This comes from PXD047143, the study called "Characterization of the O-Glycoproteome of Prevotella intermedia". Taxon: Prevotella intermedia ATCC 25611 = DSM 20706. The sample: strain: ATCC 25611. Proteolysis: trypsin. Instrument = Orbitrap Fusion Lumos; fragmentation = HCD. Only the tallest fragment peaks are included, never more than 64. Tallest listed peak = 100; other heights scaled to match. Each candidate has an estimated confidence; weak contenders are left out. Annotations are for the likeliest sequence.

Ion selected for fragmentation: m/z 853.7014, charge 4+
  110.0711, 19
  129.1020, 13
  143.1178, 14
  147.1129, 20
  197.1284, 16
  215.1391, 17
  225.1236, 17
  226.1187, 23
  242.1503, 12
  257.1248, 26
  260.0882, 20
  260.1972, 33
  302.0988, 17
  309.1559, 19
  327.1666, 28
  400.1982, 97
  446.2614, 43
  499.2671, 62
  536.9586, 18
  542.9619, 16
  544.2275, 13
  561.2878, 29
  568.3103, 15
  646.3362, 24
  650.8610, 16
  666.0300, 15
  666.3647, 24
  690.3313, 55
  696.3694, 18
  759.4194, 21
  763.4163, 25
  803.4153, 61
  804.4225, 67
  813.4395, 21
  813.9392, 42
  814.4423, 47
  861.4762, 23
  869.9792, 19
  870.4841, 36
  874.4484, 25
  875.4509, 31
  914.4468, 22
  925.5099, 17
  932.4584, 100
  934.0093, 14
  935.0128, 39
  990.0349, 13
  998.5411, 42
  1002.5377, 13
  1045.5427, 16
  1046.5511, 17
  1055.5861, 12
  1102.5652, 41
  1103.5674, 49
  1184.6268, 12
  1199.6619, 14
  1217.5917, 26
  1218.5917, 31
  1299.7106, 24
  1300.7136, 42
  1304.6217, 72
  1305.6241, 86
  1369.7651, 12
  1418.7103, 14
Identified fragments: {"932.46": "y8", "400.20": "b3", "1305.62": "y12 13C", "1304.62": "y12", "499.27": "b4", "803.42": "y7", "690.33": "y6", "1103.57": "y10 13C", "446.26": "y4", "1102.57": "y10", "870.48": "b15^2 13C", "260.20": "y2", "1218.59": "y11 13C", "561.29": "y5", "327.17": "internal TPQ", "1217.59": "y11", "257.12": "internal QQ", "874.45": "b7", "1299.71": "b11", "646.34": "b5", "226.12": "internal PQ", "914.45": "y8-H2O", "759.42": "b6", "813.44": "b14^2", "260.09": "internal SDG", "147.11": "y1", "309.16": "internal TPQ-H2O", "869.98": "b15^2", "110.07": "imm H", "696.37": "internal PQTLQQ", "1046.55": "y9 13C", "302.10": "internal EDG", "215.14": "internal TL", "197.13": "internal PV", "1045.54": "y9", "568.31": "internal PQTLQ", "934.01": "b16^2", "129.10": "y1-H2O", "1002.54": "b8", "242.15": "internal LQ"}
Top candidate: VYHVFLDKPVTPQTLQQISDGIELEDGEIK [very high, 99%]
Formula: C154H243N37O50; Matched intensity: 69%; Cleavages seen: 21 of 29; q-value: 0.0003; Neutral mass: 3410.776 Da; Residues whose order the peaks leave open: V1-H3, P9-T11, P12-T14, Q17-I18, G27-E28